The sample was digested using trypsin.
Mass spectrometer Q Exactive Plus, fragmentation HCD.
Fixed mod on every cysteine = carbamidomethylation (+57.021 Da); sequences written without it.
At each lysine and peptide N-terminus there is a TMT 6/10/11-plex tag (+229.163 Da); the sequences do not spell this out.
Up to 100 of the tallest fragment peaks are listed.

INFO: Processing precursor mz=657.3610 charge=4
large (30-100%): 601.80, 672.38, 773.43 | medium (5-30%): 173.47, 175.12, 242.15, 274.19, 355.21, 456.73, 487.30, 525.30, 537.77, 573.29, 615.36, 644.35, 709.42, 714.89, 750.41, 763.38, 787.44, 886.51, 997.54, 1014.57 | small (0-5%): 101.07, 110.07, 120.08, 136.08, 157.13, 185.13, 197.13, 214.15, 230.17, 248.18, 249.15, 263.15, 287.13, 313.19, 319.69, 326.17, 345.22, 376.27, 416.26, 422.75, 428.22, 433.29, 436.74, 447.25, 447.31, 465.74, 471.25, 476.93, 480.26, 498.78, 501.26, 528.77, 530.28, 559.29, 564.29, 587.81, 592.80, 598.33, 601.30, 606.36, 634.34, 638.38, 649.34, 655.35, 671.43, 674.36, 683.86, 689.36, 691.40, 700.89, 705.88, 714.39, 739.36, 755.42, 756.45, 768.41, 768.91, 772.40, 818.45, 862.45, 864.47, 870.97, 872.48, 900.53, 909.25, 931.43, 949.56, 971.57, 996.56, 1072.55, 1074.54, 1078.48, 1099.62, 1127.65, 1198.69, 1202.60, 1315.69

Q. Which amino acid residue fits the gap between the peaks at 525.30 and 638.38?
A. The two peaks differ by 113.08; this matches leucine or isoleucine (L/I), residue mass 113.08.

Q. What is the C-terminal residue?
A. The residue is arginine (R).

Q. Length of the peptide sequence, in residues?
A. It contains 24 residues.

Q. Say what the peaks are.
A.
* 101.07 = immonium Q
* 110.07 = immonium H
* 136.08 = immonium Y
* 157.13 = LA-CO internal
* 175.12 = y1
* 185.13 = LA internal
* 214.15 = IQ-CO internal
* 230.17 = intact tag
* 242.15 = IQ internal
* 263.15 = b3++
* 274.19 = y2
* 287.13 = TGQ internal
* 313.19 = AIQ internal
* 319.69 = b4++
* 345.22 = y3
* 355.21 = b5++
* 416.26 = y4
* 436.74 = b6++
* 471.25 = b7-H2O++
* 480.26 = b7++
* 487.30 = y5
* 498.78 = y10-H2O++
* 525.30 = b3
* 528.77 = b8-H2O++
* 537.77 = b8++
* 564.29 = b9-H2O++
* 573.29 = b9++
* 592.80 = b10-H2O++
* 598.33 = y6-NH3
* 601.80 = b10++
* 615.36 = y6
* 638.38 = b4
* 649.34 = b11-H2O++
* 655.35 = y7-NH3
* 672.38 = y7
* 691.40 = b5-H2O
* 705.88 = b12-H2O++
* 709.42 = b5
* 714.89 = b12++
* 750.41 = b13++
* 755.42 = y8-H2O
* 773.43 = y8
* 870.97 = b15++
* 872.48 = b6
* 886.51 = y9
* 996.56 = y10-H2O
* 997.54 = y10-NH3
* 1014.57 = y10
* 1074.54 = b8
* 1127.65 = y11
* 1198.69 = y12
* 1202.60 = b10
* 1315.69 = b11

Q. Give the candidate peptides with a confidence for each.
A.
  ASHLAYSDAGLLAIQITGQAAAVR (good)

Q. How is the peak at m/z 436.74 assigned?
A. The peak at m/z 436.74 comes from b6++, that is, the first 6 residues (ASHLAY), charge 2+.

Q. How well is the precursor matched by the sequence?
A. We calculate m/z 657.3683, so the error is -11.1 ppm.

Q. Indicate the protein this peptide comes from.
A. Cytochrome b-c1 complex subunit 2, mitochondrial (CTHT_0007240, G0RYM7, Chaetomium thermophilum), residues 323 to 346.